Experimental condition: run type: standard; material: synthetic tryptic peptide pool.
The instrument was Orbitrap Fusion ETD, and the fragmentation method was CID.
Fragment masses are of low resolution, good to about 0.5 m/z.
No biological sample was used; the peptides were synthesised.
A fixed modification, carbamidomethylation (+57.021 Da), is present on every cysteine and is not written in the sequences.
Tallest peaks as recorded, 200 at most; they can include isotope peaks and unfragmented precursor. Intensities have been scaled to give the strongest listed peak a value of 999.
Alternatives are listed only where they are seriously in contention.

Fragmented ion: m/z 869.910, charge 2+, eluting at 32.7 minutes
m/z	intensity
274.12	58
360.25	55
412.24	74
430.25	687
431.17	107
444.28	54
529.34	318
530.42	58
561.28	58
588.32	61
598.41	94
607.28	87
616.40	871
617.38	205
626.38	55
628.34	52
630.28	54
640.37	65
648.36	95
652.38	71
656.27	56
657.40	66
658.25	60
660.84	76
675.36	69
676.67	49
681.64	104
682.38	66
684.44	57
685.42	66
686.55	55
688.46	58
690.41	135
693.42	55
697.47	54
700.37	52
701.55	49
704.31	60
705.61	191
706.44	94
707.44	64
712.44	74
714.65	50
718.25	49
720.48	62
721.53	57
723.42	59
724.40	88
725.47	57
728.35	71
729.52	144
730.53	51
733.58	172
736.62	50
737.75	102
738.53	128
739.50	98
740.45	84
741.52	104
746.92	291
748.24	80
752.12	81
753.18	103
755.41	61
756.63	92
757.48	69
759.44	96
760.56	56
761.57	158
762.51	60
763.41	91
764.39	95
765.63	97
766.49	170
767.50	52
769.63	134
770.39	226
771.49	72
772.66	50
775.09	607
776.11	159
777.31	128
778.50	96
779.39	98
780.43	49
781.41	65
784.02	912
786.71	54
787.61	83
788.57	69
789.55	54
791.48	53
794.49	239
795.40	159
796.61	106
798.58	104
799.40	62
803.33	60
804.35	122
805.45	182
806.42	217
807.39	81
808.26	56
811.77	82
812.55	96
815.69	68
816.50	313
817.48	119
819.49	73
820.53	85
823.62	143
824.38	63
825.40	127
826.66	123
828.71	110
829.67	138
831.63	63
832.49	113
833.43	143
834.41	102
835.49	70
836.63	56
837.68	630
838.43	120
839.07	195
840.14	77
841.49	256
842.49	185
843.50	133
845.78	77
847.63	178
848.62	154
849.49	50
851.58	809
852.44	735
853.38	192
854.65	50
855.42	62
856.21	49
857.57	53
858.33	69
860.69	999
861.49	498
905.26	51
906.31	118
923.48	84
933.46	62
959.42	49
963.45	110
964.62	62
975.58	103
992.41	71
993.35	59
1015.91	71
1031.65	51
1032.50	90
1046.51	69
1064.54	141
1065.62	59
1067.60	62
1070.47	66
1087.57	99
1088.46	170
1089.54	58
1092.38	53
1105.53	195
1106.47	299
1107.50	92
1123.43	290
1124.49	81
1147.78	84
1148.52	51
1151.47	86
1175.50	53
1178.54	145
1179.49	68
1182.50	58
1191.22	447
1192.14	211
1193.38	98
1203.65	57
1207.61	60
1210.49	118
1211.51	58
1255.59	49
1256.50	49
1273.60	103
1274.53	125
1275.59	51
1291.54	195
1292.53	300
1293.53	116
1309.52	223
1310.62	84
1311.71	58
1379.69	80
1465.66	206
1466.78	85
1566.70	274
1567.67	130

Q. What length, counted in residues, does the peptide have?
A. Residues: 16.

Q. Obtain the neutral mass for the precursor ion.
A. It comes to 1737.805 Da, via (m/z − 1.00728) × 2.

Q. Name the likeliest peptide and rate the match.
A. MDLSNNTM[+15.9949]SLSVRTPG 99%

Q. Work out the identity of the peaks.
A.
274.12: y3+
360.25: b3+
412.24: y4-H2O+
430.25: y4+
431.17: y4+ isotope
529.34: y5+
530.42: y5+ isotope
561.28: b5+
616.40: y6+
617.38: y6+ isotope
675.36: b6+
690.41: y13++
729.52: y7+
730.53: y7+ isotope
746.92: y14++
748.24: a7+
784.02: b14++
804.35: y15++
816.50: y8+
817.48: y8+ isotope
860.69: precursor-H2O++
905.26: b8-H2O+
906.31: b8-NH3+
963.45: y9+
964.62: y9+ isotope
992.41: b9-H2O+
1046.51: y10-H2O+
1064.54: y10+
1065.62: y10+ isotope
1105.53: b10-H2O+
1106.47: b10-NH3+
1107.50: b10-NH3+ isotope
1123.43: b10+
1124.49: b10+ isotope
1178.54: y11+
1179.49: y11+ isotope
1182.50: a11+
1210.49: b11+
1211.51: b11+ isotope
1291.54: b12-H2O+
1292.53: y12+
1293.53: y12+ isotope
1309.52: b12+
1310.62: b12+ isotope
1379.69: y13+
1465.66: b13+
1466.78: b13+ isotope
1566.70: b14+
1567.67: b14+ isotope

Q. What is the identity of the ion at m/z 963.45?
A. The peak at m/z 963.45 comes from y9+, that is, the last 9 residues (MSLSVRTPG), charge 1+.

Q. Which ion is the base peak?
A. At m/z 860.69: precursor-H2O++, corresponding to the whole peptide after loss of water.

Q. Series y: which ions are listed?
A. y3, y4, y5, y6, y7, y8, y9, y10, y11, y12, y13, y14 and y15.

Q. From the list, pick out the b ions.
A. b3, b5, b6, b10, b11, b12, b13 and b14.